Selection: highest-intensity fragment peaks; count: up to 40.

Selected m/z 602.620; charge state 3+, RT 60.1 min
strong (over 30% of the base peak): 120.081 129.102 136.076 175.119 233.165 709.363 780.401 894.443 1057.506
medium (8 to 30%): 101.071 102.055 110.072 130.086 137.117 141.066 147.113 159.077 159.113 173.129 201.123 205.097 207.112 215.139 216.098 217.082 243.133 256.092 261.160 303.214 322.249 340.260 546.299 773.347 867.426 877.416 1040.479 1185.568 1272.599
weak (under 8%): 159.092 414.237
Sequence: IFGTDSQYNAYNEKR (0.99)
Formula: C79H116N22O27
Monoisotopic mass: 1804.8380 Da
Matched intensity: 71%
Bonds covered: 10 of 14
Order taken from the database: I1-F2, G3-D5, N12-E13
Peak labels:
| m/z | ion |
|---|---|
| 175.12 | y1 |
| 303.21 | y2 |
| 546.30 | y4 |
| 709.36 | y5 |
| 780.40 | y6 |
| 894.44 | y7 |
| 1057.51 | y8 |
| 1185.57 | y9 |
| 1272.60 | y10 |
| 773.35 | y13^2 |
| 261.16 | b2 |
| 877.42 | y7-NH3 |
| 1040.48 | y8-NH3 |
| 233.17 | a2 |
| 141.07 | GT-H2O internal |
| 159.08 | GT internal |
| 205.10 | FG internal |
| 216.10 | SQ internal |
| 217.08 | TD internal |
| 101.07 | imm Q |
| 102.06 | imm E |
| 120.08 | imm F |
| 136.08 | imm Y |

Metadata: Sample organism: Homo sapiens. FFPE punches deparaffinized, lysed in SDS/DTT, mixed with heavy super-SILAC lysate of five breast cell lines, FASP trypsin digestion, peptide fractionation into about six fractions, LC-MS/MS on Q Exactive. Recorded for this sample: material: breast tumour tissue (FFPE) spiked with super-SILAC mix. Digestion was done with trypsin. Acquired with HCD fragmentation.